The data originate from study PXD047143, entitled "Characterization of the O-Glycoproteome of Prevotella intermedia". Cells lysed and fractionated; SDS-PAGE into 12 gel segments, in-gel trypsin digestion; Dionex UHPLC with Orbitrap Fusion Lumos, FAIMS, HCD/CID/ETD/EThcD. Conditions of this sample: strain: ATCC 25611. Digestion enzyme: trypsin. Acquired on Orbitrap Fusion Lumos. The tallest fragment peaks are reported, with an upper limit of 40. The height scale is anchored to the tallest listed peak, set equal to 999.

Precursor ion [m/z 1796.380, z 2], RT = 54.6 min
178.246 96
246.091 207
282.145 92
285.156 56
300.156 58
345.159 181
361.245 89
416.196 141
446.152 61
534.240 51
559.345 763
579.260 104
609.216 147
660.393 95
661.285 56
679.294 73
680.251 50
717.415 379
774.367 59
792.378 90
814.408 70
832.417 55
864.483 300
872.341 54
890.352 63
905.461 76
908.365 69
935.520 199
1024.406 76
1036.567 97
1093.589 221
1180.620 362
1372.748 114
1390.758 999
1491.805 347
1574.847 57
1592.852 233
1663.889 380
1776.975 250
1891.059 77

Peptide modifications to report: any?
No modification to report.

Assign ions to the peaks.
y3 +TLK (361.25) | y5 +PT (559.35) | y6 +T (660.39) | y7 +G (717.42) | y8 +F (864.48) | y9 +A (935.52) | y10 +T (1036.57) | y11 +G (1093.59) | y12 +S (1180.62) | y14 +PI (1390.76) | y15 +T (1491.81) | y16 +T (1592.85) | y17 +A (1663.89) | y18 +I (1776.98) | b2 +MN (246.09) | b3 +V (345.16) | b4 +A (416.20) | b5 +Y (579.26) | b10 (1024.41) | y14-H2O (1372.75) | y16-H2O (1574.85) | int PTT-H2O (282.15) | int NVA (285.16) | int PTT (300.16) | int PTTYSE (679.29)

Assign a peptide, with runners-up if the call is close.
MNVAYGTGDDPTTYSEIIATTPISGTAFGTPTTLK
Conf.: confident, 99%
Not ruled out: -

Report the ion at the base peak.
The identity of the m/z 1390.758 peak is y14: the last 14 residues (PISGTAFGTPTTLK), charge 1+.

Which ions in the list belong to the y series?
y3, y5, y6, y7, y8, y9, y10, y11, y12, y14, y15, y16, y17 and y18.